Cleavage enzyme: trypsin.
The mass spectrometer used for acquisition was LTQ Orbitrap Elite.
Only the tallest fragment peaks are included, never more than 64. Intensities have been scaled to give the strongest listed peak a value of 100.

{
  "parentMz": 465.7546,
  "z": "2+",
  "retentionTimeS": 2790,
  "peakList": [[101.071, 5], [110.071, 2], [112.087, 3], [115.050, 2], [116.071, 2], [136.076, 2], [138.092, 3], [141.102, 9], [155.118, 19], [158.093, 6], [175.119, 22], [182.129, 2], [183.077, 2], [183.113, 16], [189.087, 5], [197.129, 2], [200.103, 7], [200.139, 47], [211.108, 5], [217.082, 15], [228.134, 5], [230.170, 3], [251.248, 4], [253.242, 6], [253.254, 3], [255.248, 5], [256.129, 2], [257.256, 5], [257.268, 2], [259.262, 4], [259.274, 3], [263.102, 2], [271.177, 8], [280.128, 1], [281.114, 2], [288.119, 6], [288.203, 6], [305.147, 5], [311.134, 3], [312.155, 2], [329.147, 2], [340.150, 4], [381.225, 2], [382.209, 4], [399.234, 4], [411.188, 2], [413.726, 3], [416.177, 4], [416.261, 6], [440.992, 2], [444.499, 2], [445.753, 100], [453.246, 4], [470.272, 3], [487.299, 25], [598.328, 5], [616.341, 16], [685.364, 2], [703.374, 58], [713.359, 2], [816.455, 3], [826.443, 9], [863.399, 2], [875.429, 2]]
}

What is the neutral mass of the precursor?
Neutral mass: 929.495 Da; formula: (m/z − 1.00728) × 2.

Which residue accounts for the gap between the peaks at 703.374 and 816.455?
The residue mass of leucine or isoleucine (L/I) is 113.084, which matches the gap of 113.081.

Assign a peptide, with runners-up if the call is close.
NILQESAR - fairly confident, 95%

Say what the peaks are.
ion	m/z
y_6	703.374
a_2	200.139
y_1	175.119
y_1-NH3	158.093
int(ESA)	288.119
b_2	228.134
b_2-NH3	211.108
Imm-Q	101.071
b_5	598.328
int(QESA)	416.177
Imm-R-NH3	112.087
y_7	816.455
b_6	685.364